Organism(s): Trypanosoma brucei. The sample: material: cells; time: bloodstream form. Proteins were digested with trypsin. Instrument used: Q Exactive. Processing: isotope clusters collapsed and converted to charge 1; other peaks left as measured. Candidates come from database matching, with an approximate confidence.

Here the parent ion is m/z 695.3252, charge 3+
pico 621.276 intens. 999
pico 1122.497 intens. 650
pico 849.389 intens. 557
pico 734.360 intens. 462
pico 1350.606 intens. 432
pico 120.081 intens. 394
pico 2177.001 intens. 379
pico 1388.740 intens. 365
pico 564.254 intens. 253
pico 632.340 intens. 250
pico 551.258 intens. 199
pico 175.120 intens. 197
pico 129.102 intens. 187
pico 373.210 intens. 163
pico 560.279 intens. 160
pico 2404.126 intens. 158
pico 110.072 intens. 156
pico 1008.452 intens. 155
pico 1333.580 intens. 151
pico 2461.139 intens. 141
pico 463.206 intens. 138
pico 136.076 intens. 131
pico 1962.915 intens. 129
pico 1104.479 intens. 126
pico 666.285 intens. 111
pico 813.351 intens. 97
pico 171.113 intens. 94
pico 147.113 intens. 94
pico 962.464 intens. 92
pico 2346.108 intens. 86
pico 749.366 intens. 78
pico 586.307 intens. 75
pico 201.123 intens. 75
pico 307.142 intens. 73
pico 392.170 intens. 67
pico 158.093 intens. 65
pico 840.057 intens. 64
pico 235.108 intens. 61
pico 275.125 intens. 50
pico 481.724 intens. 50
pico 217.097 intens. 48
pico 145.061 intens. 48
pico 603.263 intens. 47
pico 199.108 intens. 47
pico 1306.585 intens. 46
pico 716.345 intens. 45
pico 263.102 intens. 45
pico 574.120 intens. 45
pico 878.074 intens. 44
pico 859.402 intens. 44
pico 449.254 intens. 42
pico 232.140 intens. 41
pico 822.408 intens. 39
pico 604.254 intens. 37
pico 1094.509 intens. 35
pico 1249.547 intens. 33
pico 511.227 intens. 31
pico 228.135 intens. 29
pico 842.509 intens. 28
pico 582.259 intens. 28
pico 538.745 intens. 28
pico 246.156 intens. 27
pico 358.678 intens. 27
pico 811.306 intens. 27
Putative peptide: TPIHHYSGN(+0.98)NLDLGTAC(+57.02)GR
Confidence in the match: 95%
PTMs: deamidation on N9 and carbamidomethylation on C17 | Formula: C87H134N28O30S | Calculated monoisotopic mass: 2082.9541 Da | Error: -0.2 ppm | Cleavages seen: 14 of 18 | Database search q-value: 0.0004 | Organism: Trypanosoma brucei | Measured neutral mass: 2082.954 Da | Order not fixed by the main ion series: T1-P2, I3-H4, S7-N9
Peak identities: [(110.072, "Imm-H"), (136.076, "Imm-Y"), (145.061, "int SG"), (158.093, "y1-NH3"), (171.113, "a2"), (175.120, "y1"), (199.108, "b2"), (228.135, "int NL"), (232.140, "y2"), (275.125, "int HH"), (358.678, "y7-H2O²⁺"), (392.170, "y3"), (449.254, "b4"), (463.206, "y4"), (564.254, "y5"), (586.307, "b5"), (603.263, "y6-H2O"), (604.254, "y6-NH3"), (621.276, "y6"), (716.345, "y7-H2O"), (734.360, "y7"), (749.366, "b6"), (849.389, "y8"), (962.464, "y9"), (1008.452, "b9"), (1104.479, "b10-H2O"), (1122.497, "b10"), (1333.580, "b12-NH3"), (1350.606, "b12")]